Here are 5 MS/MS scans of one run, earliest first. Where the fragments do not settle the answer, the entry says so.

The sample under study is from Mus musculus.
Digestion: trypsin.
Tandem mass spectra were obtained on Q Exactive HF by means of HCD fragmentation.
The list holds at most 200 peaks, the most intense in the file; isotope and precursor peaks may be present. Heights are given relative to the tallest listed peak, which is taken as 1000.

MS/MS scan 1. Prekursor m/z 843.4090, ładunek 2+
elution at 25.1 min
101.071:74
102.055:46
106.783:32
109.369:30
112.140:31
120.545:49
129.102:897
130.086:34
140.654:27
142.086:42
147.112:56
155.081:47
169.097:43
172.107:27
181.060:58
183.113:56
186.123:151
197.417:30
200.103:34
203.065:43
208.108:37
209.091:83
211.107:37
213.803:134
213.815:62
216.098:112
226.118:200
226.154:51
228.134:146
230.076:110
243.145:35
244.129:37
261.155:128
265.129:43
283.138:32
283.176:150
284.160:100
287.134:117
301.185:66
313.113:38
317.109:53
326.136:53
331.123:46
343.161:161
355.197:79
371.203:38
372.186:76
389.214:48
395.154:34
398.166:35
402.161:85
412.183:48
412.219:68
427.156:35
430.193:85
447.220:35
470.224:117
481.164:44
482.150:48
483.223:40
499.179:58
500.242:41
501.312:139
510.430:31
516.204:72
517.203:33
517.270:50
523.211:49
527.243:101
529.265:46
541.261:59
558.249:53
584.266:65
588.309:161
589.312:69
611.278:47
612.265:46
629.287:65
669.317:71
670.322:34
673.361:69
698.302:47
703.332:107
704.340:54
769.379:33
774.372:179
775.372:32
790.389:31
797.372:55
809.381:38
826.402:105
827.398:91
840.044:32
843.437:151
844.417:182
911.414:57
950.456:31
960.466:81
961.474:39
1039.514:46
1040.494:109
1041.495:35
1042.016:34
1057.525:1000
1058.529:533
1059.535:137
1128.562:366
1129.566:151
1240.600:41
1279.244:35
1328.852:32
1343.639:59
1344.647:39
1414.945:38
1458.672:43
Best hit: none found

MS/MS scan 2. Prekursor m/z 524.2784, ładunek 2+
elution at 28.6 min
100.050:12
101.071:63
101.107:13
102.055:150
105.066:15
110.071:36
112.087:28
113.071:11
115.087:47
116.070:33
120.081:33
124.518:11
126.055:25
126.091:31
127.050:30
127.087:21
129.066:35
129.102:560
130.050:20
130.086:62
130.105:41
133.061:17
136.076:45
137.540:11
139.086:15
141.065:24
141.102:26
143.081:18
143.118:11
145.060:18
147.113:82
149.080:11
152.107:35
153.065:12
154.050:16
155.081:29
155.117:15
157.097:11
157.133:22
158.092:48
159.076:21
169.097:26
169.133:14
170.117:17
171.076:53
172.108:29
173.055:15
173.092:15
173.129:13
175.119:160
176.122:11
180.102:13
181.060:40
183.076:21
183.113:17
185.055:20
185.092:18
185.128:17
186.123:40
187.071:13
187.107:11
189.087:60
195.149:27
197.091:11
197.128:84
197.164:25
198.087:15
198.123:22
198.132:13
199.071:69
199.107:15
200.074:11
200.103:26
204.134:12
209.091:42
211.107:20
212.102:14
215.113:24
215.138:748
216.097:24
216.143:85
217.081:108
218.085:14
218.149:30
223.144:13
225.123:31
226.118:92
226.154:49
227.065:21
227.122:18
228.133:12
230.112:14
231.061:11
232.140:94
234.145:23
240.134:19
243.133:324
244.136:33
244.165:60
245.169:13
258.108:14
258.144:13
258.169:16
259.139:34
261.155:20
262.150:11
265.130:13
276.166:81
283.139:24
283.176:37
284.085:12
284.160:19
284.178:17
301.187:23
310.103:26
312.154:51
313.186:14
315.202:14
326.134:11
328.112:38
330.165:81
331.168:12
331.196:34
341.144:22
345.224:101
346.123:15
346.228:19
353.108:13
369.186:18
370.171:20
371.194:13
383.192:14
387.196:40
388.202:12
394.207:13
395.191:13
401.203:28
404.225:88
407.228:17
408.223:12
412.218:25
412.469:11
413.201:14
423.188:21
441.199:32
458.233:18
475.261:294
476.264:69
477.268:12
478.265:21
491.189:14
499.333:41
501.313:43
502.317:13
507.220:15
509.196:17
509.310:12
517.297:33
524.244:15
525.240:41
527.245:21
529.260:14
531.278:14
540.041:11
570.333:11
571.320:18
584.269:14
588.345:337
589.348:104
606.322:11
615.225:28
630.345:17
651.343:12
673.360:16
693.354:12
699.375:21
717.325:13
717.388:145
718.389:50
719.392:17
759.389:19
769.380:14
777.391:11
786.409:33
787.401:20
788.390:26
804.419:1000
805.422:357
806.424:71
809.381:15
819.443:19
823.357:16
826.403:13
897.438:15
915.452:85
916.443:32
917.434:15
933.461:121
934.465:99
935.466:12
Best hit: unidentified

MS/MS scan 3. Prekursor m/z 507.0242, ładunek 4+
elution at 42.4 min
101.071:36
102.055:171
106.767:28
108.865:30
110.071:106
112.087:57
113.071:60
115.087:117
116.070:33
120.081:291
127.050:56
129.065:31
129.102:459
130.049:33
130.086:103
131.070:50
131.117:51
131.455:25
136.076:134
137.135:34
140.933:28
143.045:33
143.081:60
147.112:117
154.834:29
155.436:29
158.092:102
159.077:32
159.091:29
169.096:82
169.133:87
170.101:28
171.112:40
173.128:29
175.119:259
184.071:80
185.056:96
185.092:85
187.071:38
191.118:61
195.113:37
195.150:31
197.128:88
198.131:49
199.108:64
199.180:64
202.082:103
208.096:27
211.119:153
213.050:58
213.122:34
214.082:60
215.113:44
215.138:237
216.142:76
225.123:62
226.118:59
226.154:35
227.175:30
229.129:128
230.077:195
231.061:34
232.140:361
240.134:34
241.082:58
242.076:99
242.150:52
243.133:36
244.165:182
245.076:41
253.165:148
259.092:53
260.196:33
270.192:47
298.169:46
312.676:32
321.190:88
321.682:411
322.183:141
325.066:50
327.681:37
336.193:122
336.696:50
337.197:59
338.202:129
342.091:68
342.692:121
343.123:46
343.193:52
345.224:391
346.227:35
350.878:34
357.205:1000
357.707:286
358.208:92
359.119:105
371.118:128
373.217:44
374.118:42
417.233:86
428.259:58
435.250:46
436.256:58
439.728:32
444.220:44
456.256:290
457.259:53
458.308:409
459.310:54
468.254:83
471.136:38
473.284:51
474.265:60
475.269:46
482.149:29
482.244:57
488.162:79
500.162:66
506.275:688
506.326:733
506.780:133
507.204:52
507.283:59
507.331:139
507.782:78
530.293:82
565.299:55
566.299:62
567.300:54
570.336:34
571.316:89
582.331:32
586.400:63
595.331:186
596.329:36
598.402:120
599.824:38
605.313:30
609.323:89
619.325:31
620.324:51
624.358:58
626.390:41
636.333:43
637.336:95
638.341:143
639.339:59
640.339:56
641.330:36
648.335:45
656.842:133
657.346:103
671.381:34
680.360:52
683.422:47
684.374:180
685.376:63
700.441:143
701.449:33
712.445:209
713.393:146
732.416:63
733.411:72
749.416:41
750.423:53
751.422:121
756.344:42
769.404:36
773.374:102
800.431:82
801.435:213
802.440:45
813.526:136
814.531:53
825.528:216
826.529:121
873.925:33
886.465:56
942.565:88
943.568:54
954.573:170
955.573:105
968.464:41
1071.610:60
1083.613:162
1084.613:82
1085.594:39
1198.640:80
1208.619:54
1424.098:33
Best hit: RHRFSEEELKPQPIMK, speculative, 25%
Peak assignments:
m/z 101.071: immonium Q
m/z 102.055: immonium E
m/z 110.071: immonium H
m/z 112.087: immonium R-17
m/z 120.081: immonium F
m/z 129.102: y1-18
m/z 130.086: y1-17
m/z 147.112: y1
m/z 342.692: b5^2
m/z 343.193: b5^2+i
m/z 357.205: y6^2
m/z 357.707: y6^2+i
m/z 358.208: y6^2+2i
m/z 648.335: b10-17^2
m/z 656.842: b10^2
m/z 657.346: b10^2+i
m/z 684.374: b5
m/z 685.376: b5+i
m/z 713.393: y6
m/z 769.404: b12^2
m/z 954.573: y8
m/z 955.573: y8+i
m/z 1083.613: y9
m/z 1084.613: y9+i

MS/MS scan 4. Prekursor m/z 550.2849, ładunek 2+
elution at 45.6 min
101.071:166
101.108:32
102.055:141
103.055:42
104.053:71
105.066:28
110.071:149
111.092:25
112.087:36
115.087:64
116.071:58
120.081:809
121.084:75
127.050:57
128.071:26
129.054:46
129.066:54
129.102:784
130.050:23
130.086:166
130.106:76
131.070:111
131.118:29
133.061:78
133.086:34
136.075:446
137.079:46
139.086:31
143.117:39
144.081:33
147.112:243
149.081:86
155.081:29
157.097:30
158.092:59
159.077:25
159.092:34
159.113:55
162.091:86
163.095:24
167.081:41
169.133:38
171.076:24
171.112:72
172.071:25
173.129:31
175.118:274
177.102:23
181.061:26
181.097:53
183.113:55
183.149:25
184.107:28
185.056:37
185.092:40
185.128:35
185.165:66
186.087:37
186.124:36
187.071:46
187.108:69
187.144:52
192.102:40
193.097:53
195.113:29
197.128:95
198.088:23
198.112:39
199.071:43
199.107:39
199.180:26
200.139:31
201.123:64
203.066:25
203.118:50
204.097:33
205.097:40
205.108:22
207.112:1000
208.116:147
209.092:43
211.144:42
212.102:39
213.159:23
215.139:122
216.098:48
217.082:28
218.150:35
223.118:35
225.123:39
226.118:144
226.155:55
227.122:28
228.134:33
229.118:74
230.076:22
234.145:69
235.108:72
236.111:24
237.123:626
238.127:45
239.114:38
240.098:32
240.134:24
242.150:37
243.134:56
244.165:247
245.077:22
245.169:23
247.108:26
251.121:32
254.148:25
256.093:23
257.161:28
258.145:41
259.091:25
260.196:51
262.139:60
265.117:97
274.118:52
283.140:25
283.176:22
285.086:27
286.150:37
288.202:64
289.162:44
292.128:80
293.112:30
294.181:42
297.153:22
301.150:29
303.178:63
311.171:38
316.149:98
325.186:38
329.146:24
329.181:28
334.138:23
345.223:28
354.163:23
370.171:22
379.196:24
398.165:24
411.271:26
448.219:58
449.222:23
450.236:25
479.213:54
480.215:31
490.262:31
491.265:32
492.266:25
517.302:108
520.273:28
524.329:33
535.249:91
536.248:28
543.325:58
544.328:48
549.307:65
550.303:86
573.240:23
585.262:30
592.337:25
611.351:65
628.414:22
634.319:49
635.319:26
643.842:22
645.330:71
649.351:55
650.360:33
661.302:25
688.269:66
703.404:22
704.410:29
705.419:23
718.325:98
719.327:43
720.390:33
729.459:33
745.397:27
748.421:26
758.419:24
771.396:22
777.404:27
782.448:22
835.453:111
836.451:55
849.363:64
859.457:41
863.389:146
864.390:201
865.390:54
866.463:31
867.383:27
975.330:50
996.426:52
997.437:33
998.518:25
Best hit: TYSVEYLPK, tentative, 50%
Peak assignments:
m/z 101.108: immonium K
m/z 102.055: immonium E
m/z 129.102: y1-18
m/z 130.086: y1-17
m/z 130.106: y1-18+i
m/z 136.075: immonium Y
m/z 137.079: immonium Y+i
m/z 147.112: y1
m/z 226.155: y2-18
m/z 237.123: a2
m/z 238.127: a2+i
m/z 244.165: y2
m/z 245.169: y2+i
m/z 247.108: b2-18
m/z 265.117: b2
m/z 334.138: b3-18
m/z 649.351: y5
m/z 748.421: y6
m/z 835.453: y7
m/z 836.451: y7+i
m/z 998.518: y8

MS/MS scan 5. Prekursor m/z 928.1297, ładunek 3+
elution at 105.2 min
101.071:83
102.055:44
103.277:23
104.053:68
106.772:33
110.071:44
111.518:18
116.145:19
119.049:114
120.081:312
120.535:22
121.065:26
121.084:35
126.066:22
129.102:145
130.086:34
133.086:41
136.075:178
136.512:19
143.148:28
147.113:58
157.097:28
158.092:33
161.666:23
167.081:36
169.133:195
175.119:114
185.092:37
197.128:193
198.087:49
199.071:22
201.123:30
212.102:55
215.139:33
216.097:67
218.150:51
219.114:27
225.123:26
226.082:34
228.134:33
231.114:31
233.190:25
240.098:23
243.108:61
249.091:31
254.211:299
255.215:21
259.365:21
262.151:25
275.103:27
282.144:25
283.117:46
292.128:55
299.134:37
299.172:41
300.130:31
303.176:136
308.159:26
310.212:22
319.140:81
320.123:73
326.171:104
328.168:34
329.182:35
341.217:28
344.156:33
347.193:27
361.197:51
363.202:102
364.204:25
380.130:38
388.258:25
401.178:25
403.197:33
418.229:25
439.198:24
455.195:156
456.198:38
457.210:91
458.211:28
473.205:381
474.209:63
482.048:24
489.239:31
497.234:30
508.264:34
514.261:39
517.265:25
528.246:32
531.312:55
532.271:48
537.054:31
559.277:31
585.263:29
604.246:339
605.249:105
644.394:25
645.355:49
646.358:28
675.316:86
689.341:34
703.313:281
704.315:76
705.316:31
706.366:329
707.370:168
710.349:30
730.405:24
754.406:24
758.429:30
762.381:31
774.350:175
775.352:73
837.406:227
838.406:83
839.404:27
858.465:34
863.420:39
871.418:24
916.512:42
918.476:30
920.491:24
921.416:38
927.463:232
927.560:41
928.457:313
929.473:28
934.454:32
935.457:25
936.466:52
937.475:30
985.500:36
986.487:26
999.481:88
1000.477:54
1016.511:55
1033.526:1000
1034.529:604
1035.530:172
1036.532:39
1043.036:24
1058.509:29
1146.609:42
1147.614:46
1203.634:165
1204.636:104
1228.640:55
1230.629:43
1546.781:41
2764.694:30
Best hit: [Gln->pyro-Glu]-QLTM[Oxidation]MVAFTTITNQGLPVMPTFWR, good, 95%
Peak assignments:
m/z 101.071: immonium Q
m/z 104.053: immonium M
m/z 120.081: immonium F
m/z 121.084: immonium F+i
m/z 158.092: y1-17
m/z 175.119: y1
m/z 197.128: a2
m/z 198.087: int TN-18
m/z 215.139: int LT
m/z 216.097: int TN
m/z 219.114: int AF
m/z 225.123: b2
m/z 231.114: int MV
m/z 243.108: int NQ
m/z 249.091: int TM[Oxidation]
m/z 299.172: int QGL
m/z 300.130: int NQG
m/z 308.159: b3-18
m/z 310.212: int LPV
m/z 326.171: b3
m/z 328.168: int PVM
m/z 329.182: int ITN
m/z 344.156: int TNQ
m/z 361.197: y2
m/z 380.130: int TM[Oxidation]M
m/z 401.178: int TNQG
m/z 455.195: b4-18
m/z 456.198: b4-18+i
m/z 473.205: b4
m/z 474.209: b4+i
m/z 508.264: y3
m/z 517.265: y8^2
m/z 604.246: b5
m/z 605.249: b5+i
m/z 675.316: a6
m/z 689.341: y5-17
m/z 703.313: b6
m/z 704.315: b6+i
m/z 705.316: b6+2i
m/z 706.366: y5
m/z 707.370: y5+i
m/z 710.349: b7-64
m/z 774.350: b7
m/z 775.352: b7+i
m/z 837.406: y6
m/z 838.406: y6+i
m/z 839.404: y6+2i
m/z 921.416: b8
m/z 936.466: y7
m/z 937.475: y7+i
m/z 1033.526: y8
m/z 1034.529: y8+i
m/z 1035.530: y8+2i
m/z 1036.532: y8+3i
m/z 1146.609: y9
m/z 1147.614: y9+i
m/z 1203.634: y10
m/z 1204.636: y10+i
m/z 1546.781: y13